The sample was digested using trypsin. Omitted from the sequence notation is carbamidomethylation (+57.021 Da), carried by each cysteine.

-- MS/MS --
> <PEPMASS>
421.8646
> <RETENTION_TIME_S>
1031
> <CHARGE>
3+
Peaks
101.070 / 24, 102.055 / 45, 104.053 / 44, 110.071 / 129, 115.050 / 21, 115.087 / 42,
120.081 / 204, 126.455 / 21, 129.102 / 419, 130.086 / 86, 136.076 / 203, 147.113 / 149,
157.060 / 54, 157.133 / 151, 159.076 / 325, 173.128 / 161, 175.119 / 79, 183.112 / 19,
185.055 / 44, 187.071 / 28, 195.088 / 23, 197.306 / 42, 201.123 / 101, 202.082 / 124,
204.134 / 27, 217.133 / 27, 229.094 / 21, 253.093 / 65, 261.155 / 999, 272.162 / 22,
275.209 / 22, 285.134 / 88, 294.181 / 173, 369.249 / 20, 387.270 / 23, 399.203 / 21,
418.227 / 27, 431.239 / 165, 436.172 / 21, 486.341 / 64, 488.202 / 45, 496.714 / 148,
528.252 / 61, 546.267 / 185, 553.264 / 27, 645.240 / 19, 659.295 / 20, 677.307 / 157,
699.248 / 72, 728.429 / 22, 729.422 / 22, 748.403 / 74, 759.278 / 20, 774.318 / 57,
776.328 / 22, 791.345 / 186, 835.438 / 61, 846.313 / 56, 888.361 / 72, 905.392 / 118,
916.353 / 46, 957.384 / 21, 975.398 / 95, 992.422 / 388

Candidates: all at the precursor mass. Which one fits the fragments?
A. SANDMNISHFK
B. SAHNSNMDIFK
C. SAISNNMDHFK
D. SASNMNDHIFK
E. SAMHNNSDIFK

Chosen: C (SAISNNMDHFK). b and y ions matched: 5 for A, 5 for B, 12 for C, 5 for D and 5 for E.

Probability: 99%
Fragment matches: [(129.102, "y1-H2O+"), (992.422, "y8+"), (159.076, "b2+"), (120.081, "imm. F"), (791.345, "y6+"), (546.267, "y4+"), (294.181, "y2+"), (431.239, "y3+"), (173.128, "int IS-CO"), (677.307, "y5+"), (147.113, "y1+"), (496.714, "y8++"), (110.071, "imm. H"), (202.082, "int SN"), (905.392, "y7+"), (201.123, "int IS"), (975.398, "y8-NH3+"), (285.134, "int HF"), (130.086, "y1-NH3+"), (888.361, "y7-NH3+"), (253.093, "int DH"), (528.252, "y4-H2O+"), (774.318, "y6-NH3+"), (488.202, "y8-NH3++"), (104.053, "imm. M"), (553.264, "y9++"), (272.162, "b3+"), (229.094, "int NN"), (659.295, "y5-H2O+"), (183.112, "int IS-H2O")]